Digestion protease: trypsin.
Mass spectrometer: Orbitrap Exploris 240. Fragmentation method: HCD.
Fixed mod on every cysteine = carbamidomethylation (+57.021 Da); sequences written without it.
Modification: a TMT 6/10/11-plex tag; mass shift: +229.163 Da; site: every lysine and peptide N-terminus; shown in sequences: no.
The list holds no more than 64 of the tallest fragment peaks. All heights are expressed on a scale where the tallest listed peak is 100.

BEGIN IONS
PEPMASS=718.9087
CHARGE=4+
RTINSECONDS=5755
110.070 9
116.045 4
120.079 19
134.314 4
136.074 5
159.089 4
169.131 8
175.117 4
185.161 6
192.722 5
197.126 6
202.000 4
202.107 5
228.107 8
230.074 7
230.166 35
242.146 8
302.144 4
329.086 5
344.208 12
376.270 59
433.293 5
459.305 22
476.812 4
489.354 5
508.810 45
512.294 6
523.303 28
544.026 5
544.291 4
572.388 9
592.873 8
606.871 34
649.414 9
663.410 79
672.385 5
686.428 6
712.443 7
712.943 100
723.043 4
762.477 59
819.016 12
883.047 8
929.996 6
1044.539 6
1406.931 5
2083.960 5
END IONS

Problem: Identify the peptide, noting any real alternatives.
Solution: NPAFKPVLVVIQAGDDNLM[Oxidation]K
Confidence in the match: very high

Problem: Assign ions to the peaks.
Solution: 120.079 imm F, 169.131 internal-PV-CO, 197.126 internal-PV, 230.074 internal-DN, 230.166 intact tag, 242.146 internal-IQ, 344.208 b1, 376.270 y1, 459.305 y2-CH4SO, 508.810 b5²⁺, 512.294 b3, 523.303 y2, 572.388 y3-CH4SO, 606.871 b7²⁺, 663.410 b8²⁺, 686.428 y4-CH4SO, 712.943 b9²⁺, 762.477 b10²⁺, 819.016 b11²⁺, 883.047 b12²⁺, 1044.539 y8-CH4SO

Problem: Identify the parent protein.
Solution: Monofunctional C1-tetrahydrofolate synthase, mitochondrial (Mthfd1l, Q3V3R1), residues 92 to 111.

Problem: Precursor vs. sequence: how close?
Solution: Taking 718.9198 as the calculated m/z, the error equals -15.4 ppm.